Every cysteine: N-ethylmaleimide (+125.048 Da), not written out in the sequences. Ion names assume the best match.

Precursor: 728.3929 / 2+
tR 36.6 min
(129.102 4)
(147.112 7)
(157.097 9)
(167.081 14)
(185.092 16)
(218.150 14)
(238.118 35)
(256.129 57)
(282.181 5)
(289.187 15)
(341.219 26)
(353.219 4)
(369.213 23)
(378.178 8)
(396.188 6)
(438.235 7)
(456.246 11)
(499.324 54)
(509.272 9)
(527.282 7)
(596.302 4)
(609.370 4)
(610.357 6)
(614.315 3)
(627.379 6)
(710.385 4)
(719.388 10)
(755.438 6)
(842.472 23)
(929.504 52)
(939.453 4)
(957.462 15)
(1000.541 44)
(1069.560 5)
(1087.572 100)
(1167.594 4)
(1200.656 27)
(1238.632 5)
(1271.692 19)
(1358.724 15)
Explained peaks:
147.112,y1 +K
218.150,y2 +A
289.187,y3 +A
499.324,y5 +PL
627.379,y6 +Q
755.438,y7 +Q
842.472,y8 +S
929.504,y9 +S
1000.541,y10 +A
1087.572,y11 +S
1200.656,y12 +L
1271.692,y13 +A
1358.724,y14 +S
185.092,b2 +PS
256.129,b3 +A
369.213,b4 +L
456.246,b5 +S
527.282,b6 +A
614.315,b7 +S
957.462,b10 +SQQ
1167.594,b12 +PL
1238.632,b13 +A
129.102,y1-H2O
610.357,y6-NH3
1069.560,y11-H2O
167.081,b2-H2O
238.118,b3-H2O
438.235,b5-H2O
509.272,b6-H2O
596.302,b7-H2O
939.453,b10-H2O
157.097,a2
341.219,a4
719.388,parent-H2O^2+
282.181,int(PLA)
353.219,int(PLAA)
Top candidate: PSALSASSQQPLAAK
Probability: 85%
Alternatives: PSALSASSQQPIAAK, 10%
Mass alone cannot separate the I and L versions.
Elemental formula: C62H106N18O22
Bond coverage: 13 of 14
Observed mass: 1454.771 Da

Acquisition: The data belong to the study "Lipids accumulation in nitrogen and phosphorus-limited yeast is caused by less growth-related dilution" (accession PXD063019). Species listed for the study: Yarrowia lipolytica and Rhodotorula toruloides. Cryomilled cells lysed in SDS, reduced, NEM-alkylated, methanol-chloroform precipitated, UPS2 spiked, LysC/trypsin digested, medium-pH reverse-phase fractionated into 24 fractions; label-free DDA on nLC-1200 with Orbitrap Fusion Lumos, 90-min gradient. Sample details: strain: IFO0880; material: cells; method: label-free data-dependent acquisition, Orbitrap Fusion Lumos. Enzyme used for proteolysis: trypsin. Ions fragmented via HCD.